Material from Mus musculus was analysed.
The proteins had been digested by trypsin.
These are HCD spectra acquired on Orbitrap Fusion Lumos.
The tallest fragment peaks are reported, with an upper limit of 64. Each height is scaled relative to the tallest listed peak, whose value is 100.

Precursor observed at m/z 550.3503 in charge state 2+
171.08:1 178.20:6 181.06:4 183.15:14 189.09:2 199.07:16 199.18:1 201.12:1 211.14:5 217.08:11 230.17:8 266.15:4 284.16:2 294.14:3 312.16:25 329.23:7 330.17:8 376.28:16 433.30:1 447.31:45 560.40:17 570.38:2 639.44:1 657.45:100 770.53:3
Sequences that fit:
1) ESLLPIAK(+229.16) [high]
Elemental formula: C48[13C]4H91N10[15N]O14 | Matched intensity: 92% | Cleavages seen: 6 of 7 | Organism: Mus musculus
Fragment matches:
657.45	y4
447.31	y2
312.16	b3-H2O
560.40	y3
376.28	y1
199.07	b2-H2O
183.15	internal-LP-CO
217.08	b2
330.17	b3
230.17	tag ion
329.23	y4++
211.14	internal-LP
770.53	y5
189.09	a2
201.12	internal-SL
639.44	y4-H2O